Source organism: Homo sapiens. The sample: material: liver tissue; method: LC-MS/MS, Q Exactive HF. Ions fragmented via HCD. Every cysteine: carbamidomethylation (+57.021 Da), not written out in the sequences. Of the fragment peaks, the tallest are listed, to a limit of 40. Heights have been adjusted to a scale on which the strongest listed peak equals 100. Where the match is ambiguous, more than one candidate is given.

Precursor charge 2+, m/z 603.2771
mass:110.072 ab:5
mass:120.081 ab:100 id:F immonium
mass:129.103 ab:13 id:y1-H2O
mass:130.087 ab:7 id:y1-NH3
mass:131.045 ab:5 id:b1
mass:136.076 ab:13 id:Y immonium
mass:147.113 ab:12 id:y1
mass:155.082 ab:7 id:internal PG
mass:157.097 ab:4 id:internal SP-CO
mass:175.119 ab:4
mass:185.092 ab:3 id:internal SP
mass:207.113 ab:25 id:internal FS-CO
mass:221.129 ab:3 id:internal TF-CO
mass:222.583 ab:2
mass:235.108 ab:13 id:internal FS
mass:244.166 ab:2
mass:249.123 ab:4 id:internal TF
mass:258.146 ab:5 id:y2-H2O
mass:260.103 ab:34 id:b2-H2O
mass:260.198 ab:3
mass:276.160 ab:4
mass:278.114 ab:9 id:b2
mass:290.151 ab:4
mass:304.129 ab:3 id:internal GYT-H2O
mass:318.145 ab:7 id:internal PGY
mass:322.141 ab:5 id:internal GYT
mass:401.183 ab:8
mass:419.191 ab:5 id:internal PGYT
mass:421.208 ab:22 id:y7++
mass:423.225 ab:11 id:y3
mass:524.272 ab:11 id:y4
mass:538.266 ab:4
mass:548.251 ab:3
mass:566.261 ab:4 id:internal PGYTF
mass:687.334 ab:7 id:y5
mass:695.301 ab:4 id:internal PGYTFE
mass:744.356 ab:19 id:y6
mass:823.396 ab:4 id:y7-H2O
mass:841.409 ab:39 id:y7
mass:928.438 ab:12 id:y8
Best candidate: (carb)-SFSPGYTFEK
Probability: 0.99
Modified residues: carbamylation on the N-terminus
Formula: C56H76N12O18
Intensity explained: 92%
Bonds covered: 8 of 9
Source protein: UDP-glucuronosyltransferase 2B7 (UGT2B7, P16662)
Residues: 173-182
Species: Homo sapiens
Measured neutral mass: 1204.540 Da